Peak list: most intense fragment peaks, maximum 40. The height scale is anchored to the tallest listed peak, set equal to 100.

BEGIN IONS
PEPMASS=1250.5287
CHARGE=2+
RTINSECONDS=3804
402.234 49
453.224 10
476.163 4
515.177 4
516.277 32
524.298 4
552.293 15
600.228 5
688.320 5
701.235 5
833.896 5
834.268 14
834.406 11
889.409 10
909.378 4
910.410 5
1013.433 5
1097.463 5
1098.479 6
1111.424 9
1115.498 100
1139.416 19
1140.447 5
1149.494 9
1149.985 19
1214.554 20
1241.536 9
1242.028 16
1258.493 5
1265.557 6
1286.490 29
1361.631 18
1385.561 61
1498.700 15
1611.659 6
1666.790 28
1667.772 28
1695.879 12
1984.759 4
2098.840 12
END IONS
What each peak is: 402.234 [y4]; 516.277 [y5]; 688.320 [y7]; 889.409 [y9]; 1115.498 [y11]; 1214.554 [y12]; 1361.631 [y13]; 1498.700 [y14]; 1666.790 [y16]; 833.896 [y16++]; 1149.494 [y23++]; 476.163 [b5]; 834.268 [b9]; 1139.416 [b12]; 1286.490 [b13]; 1385.561 [b14]; 1611.659 [b16]; 1984.759 [b20]; 2098.840 [b21]; 1098.479 [y11-NH3]; 1097.463 [y22-NH3++]; 515.177 [b6-H2O]; 701.235 [b8-H2O]; 1111.424 [a12]; 1258.493 [a13]; 1241.536 [parent-H2O++]; 1242.028 [parent-NH3++]; 453.224 [int PAHF]; 552.293 [int PAHFV]; 600.228 [int PESNGD]
Match: SDSGEGGEDPAHFVPESNGDNPSAK
ID confidence: 90%
Elemental formula: C102H150N30O44
Calculated mass: 2499.0422 Da
Share of listed intensity explained: 84%
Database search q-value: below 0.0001
Source protein: Glutamate synthase [NADPH] large chain (gltB, Q5LLZ6)
Residues: 911-935
Observed mass: 2499.043 Da
Stretches of unproven order: S1-D2, S3-E5, G6-D9, P10-A11, P15-E16, S17-N18, G19-D20, P22-K25

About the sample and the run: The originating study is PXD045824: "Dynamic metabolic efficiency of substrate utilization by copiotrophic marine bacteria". The study covers Alteromonas macleodii and Ruegeria pomeroyi DSS-3. Sample details: strain: DSS-3; material: cells; medium: acetate. The peptides come from proteins digested with trypsin. Mass spectrometer: Orbitrap Fusion.